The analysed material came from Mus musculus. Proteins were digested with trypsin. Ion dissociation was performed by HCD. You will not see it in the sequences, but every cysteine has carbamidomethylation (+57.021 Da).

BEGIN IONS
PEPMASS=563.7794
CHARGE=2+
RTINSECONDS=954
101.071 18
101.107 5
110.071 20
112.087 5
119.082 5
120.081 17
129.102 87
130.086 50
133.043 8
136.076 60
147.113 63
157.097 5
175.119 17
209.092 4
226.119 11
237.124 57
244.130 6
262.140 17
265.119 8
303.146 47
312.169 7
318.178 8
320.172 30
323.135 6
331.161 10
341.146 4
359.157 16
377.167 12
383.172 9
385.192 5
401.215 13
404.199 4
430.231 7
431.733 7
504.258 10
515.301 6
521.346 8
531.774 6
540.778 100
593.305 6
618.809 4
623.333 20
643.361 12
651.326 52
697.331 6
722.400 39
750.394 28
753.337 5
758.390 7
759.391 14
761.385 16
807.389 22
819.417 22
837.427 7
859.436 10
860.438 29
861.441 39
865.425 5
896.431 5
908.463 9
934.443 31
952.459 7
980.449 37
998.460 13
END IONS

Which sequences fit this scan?
YRPSFVS(+27.99)DK (probable, 90%)

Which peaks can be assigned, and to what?
101.107 (imm(K)) | 112.087 (imm(R-NH3)) | 120.081 (imm(F)) | 129.102 (y1-H2O) | 130.086 (y1-NH3) | 136.076 (imm(Y)) | 147.113 (y1) | 244.130 (y2-H2O) | 262.140 (y2) | 303.146 (b2-NH3) | 320.172 (b2) | 359.157 (y3-H2O) | 377.167 (y3) | 404.199 (y7²⁺) | 504.258 (b4) | 623.333 (a5) | 651.326 (b5) | 722.400 (a6) | 750.394 (b6) | 807.389 (y7) | 837.427 (a7) | 865.425 (b7) | 952.459 (a8) | 980.449 (b8)

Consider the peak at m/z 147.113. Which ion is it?
m/z 147.113 is labelled y1, which refers to the last residue (K), charge 1+.